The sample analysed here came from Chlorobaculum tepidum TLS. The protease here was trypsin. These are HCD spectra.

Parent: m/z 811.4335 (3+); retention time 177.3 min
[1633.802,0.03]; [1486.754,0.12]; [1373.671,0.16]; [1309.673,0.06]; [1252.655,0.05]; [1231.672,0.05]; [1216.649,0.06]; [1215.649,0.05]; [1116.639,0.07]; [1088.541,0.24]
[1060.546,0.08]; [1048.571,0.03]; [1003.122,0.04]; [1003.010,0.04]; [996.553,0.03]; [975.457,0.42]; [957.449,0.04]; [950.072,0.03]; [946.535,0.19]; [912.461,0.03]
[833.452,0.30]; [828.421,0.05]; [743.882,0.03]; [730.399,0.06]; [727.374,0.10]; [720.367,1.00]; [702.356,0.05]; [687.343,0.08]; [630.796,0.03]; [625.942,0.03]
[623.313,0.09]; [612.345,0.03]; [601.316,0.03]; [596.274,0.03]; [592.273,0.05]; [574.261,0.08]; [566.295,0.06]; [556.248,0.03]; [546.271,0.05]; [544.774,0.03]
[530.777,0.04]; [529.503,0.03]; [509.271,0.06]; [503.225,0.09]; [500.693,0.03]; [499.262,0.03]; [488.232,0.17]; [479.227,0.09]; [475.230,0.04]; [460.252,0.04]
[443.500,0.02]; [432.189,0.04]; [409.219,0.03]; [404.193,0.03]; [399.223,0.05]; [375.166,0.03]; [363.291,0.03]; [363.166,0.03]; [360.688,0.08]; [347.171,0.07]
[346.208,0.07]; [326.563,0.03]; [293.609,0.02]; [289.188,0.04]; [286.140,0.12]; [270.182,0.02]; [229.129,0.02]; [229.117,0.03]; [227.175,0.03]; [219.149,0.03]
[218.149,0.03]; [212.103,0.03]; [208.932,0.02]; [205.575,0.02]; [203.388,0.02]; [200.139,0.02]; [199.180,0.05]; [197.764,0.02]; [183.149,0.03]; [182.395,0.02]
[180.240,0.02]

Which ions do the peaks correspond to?
y2 +AK 218.15 | y3 +A 289.19 | y4 +G 346.21 | y5 +Y 509.27 | y6 +G 566.30 | y7 +G 623.31 | y8 +P 720.37 | y8^2 360.69 | y9 +I 833.45 | y10 +I 946.54 | y12 +GL 1116.64 | y13 +D 1231.67 | b4 499.26 | b5 +I 612.35 | b6 +D 727.37 | b7 +T 828.42 | b8 +M[Oxidation] 975.46 | b8^2 488.23 | b9 +I 1088.54 | b9^2 544.77 | b10^2 +L 601.32 | b12 +DG 1373.67 | b12^2 687.34 | b13 +L 1486.75 | b13^2 743.88 | b8-18 957.45 | b8-18^2 479.23 | b11-64 1252.66 | b12-64 1309.67 | a2 200.14 | a9 1060.55 | precursor^2 1216.65 | IL-28 internal 199.18 | PGG internal 212.10 | IL internal 227.18 | DI internal 229.12 | LDG internal 286.14 | YGAA internal 363.17 | PGGY internal 375.17 | ILDG internal 399.22 | PGGYG internal 432.19 | PGGYGA internal 503.23

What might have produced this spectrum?
1. NLRDIDTM[Oxidation]ILDGLIIPGGYGAAK | 0.99

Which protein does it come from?
Es1 family protein (CT1680, Q8KBV2), residues 78 to 100.

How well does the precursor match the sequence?
The calculated m/z comes out at 811.4333, for an error of +0.2 ppm.

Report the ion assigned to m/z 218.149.
mz=218.149; ion=y2; description=the last 2 residues (AK), charge 1+

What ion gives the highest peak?
The ion at m/z 720.367 is y8, corresponding to the last 8 residues (PGGYGAAK), charge 1+.